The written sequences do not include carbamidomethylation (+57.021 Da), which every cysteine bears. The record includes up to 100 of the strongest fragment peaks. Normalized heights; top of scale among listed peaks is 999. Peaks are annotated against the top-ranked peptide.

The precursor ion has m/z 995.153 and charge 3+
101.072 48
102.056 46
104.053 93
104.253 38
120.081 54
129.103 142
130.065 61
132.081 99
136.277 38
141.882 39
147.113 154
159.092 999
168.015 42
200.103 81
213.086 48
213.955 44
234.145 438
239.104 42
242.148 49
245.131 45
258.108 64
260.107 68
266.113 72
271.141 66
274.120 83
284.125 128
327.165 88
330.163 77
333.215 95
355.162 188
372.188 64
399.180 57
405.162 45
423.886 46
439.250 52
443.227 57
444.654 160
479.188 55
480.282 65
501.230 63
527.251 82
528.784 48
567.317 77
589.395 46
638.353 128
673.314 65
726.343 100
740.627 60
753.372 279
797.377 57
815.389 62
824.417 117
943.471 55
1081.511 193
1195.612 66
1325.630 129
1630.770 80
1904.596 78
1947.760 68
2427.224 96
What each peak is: 147.113 y_1, 234.145 y_2, 333.215 y_3, 480.282 y_4, 567.317 y_5, 638.353 y_6, 753.372 y_7, 824.417 y_8, 1081.511 y_10, 1325.630 y_12, 501.230 b_5, 673.314 b_7, 815.389 b_9, 129.103 y_1-18, 213.086 b_2-18, 284.125 b_3-18, 355.162 b_4-18, 726.343 b_8-18, 797.377 b_9-18, 102.056 a_1, 200.103 int AQ, 242.148 int QI, 245.131 int MI, 258.108 int EQ, 271.141 int AAQ, 274.120 int SW, 330.163 int ITD, 372.188 int TAAQ, 405.162 int SWM, 101.072 Imm-Q, 104.053 Imm-M, 120.081 Imm-F, 159.092 Imm-W
Call: ETAAQTAAAQITDISWMIEQADASFVSK
Confidence: 0.90
Calculated mass: 2982.4281 Da
Intensity explained: 71%
Cleavages seen: 13 of 27
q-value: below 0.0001
Source protein: Uncharacterized protein (HMPREF9195_00544, A0AA87NTT5)
Protein positions: 257-284

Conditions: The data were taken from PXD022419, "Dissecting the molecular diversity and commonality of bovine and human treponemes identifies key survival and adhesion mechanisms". Protein digestion was performed with trypsin. For these measurements the instrument was Q Exactive.